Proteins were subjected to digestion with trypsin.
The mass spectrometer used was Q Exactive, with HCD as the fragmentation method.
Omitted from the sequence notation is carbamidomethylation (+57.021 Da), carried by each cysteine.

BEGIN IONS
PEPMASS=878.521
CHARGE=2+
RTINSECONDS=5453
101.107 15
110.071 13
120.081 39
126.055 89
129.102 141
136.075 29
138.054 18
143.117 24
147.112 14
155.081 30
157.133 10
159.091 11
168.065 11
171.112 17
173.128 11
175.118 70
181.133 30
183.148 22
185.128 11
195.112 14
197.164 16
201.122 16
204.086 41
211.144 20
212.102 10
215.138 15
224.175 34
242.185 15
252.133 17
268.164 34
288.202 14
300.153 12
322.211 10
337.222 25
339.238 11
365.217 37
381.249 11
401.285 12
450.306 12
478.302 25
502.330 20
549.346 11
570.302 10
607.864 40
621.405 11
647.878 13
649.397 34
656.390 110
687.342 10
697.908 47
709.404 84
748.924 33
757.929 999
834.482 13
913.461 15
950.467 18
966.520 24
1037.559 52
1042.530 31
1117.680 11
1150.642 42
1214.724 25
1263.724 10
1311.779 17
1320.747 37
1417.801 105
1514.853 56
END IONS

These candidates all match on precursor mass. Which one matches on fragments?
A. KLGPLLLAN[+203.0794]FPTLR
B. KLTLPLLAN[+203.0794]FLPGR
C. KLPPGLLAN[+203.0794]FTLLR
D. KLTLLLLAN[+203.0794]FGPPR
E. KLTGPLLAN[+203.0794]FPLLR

KLPPGLLAN[+203.0794]FTLLR, option C. How many b and y ions does each candidate match? 5 for A, 4 for B, 16 for C, 4 for D and 6 for E.

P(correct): 90%
Matched peaks:
175.118 y1
288.202 y2
401.285 y3
502.330 y4
649.397 y5
966.520 y6
1037.559 y7
1150.642 y8
1263.724 y9
1320.747 y10
1417.801 y11
709.404 y11(2+)
1514.853 y12
757.929 y12(2+)
242.185 b2
339.238 b3
748.924 y12-H2O(2+)
224.175 b2-H2O
322.211 b3-NH3
101.107 a1
143.117 int(GL-CO)
155.081 int(PG)
157.133 int(LA-CO)
171.112 int(GL)
183.148 int(LP-CO)
185.128 int(LA)
195.112 int(PP)
211.144 int(LP)
215.138 int(TL)
252.133 int(PPG)
268.164 int(PGL)
365.217 int(LPPG)
381.249 int(PGLL)
478.302 int(PPGLL)
120.081 immonium F